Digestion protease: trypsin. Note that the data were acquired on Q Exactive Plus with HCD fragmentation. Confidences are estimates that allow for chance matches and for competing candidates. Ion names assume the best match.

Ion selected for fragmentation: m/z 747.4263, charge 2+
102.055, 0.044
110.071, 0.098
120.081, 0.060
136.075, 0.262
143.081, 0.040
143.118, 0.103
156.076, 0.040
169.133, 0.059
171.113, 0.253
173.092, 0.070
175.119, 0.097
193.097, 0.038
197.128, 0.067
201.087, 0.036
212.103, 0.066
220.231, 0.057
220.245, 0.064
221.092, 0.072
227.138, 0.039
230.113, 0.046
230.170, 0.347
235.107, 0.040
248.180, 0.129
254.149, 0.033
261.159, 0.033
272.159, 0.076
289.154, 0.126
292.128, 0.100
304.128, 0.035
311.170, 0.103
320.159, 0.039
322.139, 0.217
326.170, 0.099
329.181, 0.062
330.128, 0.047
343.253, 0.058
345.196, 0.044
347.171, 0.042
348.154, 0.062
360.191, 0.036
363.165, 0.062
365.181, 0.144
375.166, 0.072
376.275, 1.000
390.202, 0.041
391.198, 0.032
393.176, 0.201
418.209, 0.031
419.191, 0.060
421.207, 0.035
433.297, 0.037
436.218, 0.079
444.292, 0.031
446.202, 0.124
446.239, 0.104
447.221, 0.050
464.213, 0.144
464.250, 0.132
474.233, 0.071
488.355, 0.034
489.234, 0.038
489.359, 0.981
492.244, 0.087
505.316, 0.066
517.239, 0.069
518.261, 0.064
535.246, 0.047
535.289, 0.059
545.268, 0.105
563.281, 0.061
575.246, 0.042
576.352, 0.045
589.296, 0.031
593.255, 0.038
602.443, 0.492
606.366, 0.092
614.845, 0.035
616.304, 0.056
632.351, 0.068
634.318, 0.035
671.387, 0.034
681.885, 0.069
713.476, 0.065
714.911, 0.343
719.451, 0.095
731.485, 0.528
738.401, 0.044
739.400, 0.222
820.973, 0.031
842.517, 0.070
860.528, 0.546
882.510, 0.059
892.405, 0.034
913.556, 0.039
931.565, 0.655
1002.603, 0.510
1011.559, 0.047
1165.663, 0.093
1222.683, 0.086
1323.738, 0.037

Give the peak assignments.
y1 = 376.275, y2 = 489.359, y6 = 931.565, y5 = 860.528, y4 = 731.485, y7 = 1002.603, y3 = 602.443, tag ion = 230.170, imm Y = 136.075, b2 = 171.113, int. TGY = 322.139, int. ATGY = 393.176, a5 = 464.250, b6-H2O = 545.268, a2 = 143.118, b4-H2O = 311.170, int. GYA = 292.128, y8 = 1165.663, b5 = 492.244, y9 = 1222.683, b3 = 272.159, int. GY = 221.092, b5-H2O = 474.233, y5-H2O = 842.517, int. AT = 173.092, int. ATG-H2O = 212.103, y4-H2O = 713.476, int. GYAA = 363.165, b4 = 329.181, b6 = 563.281, a6 = 535.289, b7-H2O = 616.304, int. AEE = 330.128, int. ATG = 230.113, imm E = 102.055, int. YA = 235.107, int. AA = 143.081, y6-H2O = 913.556, int. GY-CO = 193.097, y10 = 1323.738, int. AE = 201.087, b7 = 634.318, int. TGY-H2O = 304.128, b9 = 892.405, b3-H2O = 254.149

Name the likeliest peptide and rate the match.
VATGYAAEEILK(tmt)
How sure: very strong, 99%

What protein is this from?
Universal stress protein (DQK91_14600, A0A6P1ZEU8), residues 89 to 100.

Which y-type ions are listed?
y1, y2, y3, y4, y5, y6, y7, y8, y9 and y10.